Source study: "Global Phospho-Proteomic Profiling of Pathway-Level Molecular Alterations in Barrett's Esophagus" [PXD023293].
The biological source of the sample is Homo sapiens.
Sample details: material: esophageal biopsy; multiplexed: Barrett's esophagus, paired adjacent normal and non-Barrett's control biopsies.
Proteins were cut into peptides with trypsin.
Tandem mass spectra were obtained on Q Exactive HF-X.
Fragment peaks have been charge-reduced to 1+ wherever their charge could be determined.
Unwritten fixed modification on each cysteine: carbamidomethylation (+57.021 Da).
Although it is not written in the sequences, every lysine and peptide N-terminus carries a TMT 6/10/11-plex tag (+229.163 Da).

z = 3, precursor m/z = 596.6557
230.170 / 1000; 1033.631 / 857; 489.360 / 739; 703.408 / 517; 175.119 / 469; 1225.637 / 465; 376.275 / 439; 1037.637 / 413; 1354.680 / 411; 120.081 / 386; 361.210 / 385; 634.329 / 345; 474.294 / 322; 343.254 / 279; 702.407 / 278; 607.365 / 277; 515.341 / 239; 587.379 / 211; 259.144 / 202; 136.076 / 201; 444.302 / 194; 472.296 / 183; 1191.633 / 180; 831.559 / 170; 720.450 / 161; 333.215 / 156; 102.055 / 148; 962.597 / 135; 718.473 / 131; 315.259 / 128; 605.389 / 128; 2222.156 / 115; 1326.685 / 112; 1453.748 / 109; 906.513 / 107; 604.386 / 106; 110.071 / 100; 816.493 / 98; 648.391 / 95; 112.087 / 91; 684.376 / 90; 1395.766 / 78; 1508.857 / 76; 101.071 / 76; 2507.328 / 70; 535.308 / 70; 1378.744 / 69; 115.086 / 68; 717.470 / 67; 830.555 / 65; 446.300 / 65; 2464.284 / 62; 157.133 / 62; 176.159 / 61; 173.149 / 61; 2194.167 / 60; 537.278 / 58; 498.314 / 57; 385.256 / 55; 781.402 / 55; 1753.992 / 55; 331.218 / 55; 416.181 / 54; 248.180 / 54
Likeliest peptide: TLYLADTFPTNFR (0.99)
Modified residues: only the fixed ones | Molecular formula: C81[13C]4H127N18[15N]O23 | Bonds covered: 9 of 12 | Taxon: Homo sapiens | Measured neutral mass: 1786.945 Da | Order taken from the database: A5-D6, T10-F12
Peak annotations: R-NH3 immonium at 112.087, F immonium at 120.081, Y immonium at 136.076, y1 at 175.119, whole tag at 230.170, b1 at 331.218, b2 at 444.302, y4 at 537.278, b3 at 607.365, y5 at 634.329, b4 at 720.450, y6 at 781.402, b6 at 906.513